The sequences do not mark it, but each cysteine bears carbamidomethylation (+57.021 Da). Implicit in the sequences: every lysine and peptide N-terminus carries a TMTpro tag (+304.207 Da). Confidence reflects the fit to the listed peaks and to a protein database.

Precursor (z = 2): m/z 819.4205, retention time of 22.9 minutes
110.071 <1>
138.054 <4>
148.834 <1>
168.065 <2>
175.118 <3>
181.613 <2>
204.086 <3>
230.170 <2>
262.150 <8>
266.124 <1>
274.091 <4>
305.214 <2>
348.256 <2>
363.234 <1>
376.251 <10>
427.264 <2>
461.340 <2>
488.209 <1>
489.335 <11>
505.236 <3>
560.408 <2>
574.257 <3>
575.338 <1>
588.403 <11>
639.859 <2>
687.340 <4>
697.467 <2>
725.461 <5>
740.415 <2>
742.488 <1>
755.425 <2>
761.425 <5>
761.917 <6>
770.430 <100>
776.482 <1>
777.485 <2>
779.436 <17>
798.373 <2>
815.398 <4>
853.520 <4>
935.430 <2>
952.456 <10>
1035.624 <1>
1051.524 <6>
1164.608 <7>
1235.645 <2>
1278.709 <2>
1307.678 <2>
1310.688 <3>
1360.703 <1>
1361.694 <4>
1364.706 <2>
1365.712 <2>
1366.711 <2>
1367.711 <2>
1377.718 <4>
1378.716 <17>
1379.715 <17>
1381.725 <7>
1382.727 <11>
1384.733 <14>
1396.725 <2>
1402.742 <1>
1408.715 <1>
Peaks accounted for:
ion	m/z
y1	175.118
y2	262.150
y4	505.236
b1	376.251
b2	489.335
b3	588.403
b4	725.461
b5	853.520
b5^2+	427.264
y4-NH3	488.209
y5-H3PO4	574.257
y6-H3PO4	687.340
y7-H3PO4	815.398
y8-H3PO4	952.456
y9-H3PO4	1051.524
y10-H3PO4	1164.608
b7-H3PO4	1035.624
b8-H3PO4^2+	575.338
b9-H3PO4	1278.709
b9-H3PO4^2+	639.859
a1	348.256
a2	461.340
a3	560.408
a4	697.467
parent-H3PO4^2+	770.430
internal HQ	266.124
immonium H	110.071
whole tag	305.214
Plausible peptides: {"ALVHQLS(ph)NESR": "99%"}
Calculated mass: 1636.8259 Da
Precursor error: +0.3 ppm
Matched intensity: 58%
Source protein: Oxysterol-binding protein-related protein 3 (OSBPL3, Q9H4L5)
Position in protein: 431-441
Organism: Homo sapiens
Order not fixed by the main ion series: L6-S7, N8-E9

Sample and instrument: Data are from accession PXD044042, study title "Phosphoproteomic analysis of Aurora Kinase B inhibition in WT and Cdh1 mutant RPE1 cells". Source species: Homo sapiens. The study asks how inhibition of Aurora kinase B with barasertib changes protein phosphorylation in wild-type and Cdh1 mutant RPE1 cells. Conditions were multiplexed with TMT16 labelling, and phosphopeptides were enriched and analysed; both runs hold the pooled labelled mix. The sample: strain: RPE1; material: cells; tmt mix: wild type and Cdh1 mutant, barasertib and untreated. The peptides come from proteins digested with trypsin. Recorded with HCD fragmentation (instrument: Orbitrap Eclipse).